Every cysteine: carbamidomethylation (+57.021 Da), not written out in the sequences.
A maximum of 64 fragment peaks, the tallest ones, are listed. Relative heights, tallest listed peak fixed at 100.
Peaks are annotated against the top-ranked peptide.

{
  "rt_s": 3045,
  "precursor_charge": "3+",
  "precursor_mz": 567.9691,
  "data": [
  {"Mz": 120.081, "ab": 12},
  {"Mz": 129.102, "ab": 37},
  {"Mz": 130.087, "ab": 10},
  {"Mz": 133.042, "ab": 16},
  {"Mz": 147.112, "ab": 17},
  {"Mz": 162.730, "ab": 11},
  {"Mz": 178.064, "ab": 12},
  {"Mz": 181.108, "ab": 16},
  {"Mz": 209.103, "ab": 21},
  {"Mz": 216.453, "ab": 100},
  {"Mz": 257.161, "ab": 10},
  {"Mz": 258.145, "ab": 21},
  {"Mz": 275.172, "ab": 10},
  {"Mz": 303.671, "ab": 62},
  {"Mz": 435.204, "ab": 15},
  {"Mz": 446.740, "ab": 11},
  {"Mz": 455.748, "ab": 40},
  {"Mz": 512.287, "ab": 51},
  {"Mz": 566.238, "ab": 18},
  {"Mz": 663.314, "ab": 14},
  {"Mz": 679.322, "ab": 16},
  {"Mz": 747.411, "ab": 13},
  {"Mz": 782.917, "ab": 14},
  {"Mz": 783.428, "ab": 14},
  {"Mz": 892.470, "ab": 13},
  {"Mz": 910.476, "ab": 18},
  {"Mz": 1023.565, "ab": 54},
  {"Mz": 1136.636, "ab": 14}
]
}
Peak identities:
147.11 y1 +K
275.17 y2 +Q
435.20 y3 +C
566.24 y4 +M
679.32 y5 +I
747.41 y12++
782.92 y13++ +A
209.10 b2 +HA
910.48 b8
455.75 b8++
1023.57 b9 +I
512.29 b9++
1136.64 b10 +I
129.10 y1-H2O
130.09 y1-NH3
257.16 y2-H2O
258.15 y2-NH3
892.47 b8-H2O
446.74 b8-H2O++
181.11 a2
120.08 immonium F
133.04 immonium C(cam)
Candidate: HALRPFSTIIMCQK
Match confidence: firm, 99%
Modifications: only the fixed ones
Precursor mass error: +0.0 ppm
Matched intensity: 68%
Protein: DUF4071 domain-containing protein (SMU_606, Q8DV93)
Neutral mass: 1700.885 Da
Stretches of unproven order: L3-T8

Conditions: Derived from Streptococcus mutans serotype C. Sample details: material: cytoplasmic membrane; medium: Terleckyj defined medium; genotype: wild type. The enzyme used for digestion was trypsin. What were the spectra measured on? Q Exactive HF.